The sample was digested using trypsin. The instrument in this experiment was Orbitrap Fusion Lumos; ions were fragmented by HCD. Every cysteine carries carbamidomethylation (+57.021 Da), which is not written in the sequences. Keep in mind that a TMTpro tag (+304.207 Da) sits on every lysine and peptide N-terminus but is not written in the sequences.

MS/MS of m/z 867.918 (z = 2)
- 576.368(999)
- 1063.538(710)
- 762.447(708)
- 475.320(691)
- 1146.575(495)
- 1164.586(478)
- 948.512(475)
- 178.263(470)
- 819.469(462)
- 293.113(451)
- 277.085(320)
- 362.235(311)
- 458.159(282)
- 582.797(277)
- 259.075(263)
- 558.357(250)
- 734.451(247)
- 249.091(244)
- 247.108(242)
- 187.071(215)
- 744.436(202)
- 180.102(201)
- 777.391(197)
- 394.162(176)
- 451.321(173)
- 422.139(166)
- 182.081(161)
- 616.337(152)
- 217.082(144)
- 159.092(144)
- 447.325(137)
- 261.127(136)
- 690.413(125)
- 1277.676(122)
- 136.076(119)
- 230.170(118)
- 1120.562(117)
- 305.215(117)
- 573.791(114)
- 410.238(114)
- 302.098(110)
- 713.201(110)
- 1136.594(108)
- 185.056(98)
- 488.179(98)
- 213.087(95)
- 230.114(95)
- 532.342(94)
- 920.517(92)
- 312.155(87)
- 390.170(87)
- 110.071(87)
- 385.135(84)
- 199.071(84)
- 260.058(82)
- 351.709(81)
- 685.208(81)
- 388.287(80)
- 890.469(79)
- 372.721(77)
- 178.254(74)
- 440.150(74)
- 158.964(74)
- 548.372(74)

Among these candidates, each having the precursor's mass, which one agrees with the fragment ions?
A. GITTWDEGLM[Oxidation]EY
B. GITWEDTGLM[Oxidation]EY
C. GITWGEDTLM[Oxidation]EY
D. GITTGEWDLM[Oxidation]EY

C.

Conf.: secure
Interpreted peaks: 136.076 [imm. Y]; 159.092 [imm. W]; 182.081 [y1]; 187.071 [internal-GE]; 199.071 [internal-DT-H2O]; 217.082 [internal-DT]; 249.091 [internal-M[Oxidation]E-CO]; 259.075 [internal-M[Oxidation]E-H2O]; 261.127 [internal-LM[Oxidation]]; 277.085 [internal-M[Oxidation]E]; 293.113 [y2-H2O]; 302.098 [internal-GED]; 305.215 [cleaved tag]; 362.235 [b1]; 390.170 [internal-LM[Oxidation]E]; 394.162 [y3-CH4SO]; 440.150 [y3-H2O]; 447.325 [a2]; 458.159 [y3]; 475.320 [b2]; 488.179 [internal-WGED]; 548.372 [a3]; 558.357 [b3-H2O]; 576.368 [b3]; 734.451 [a4]; 744.436 [b4-H2O]; 762.447 [b4]; 819.469 [b5]; 920.517 [a6]; 948.512 [b6]; 1063.538 [b7]; 1136.594 [a8]; 1146.575 [b8-H2O]; 1164.586 [b8]; 1277.676 [b9]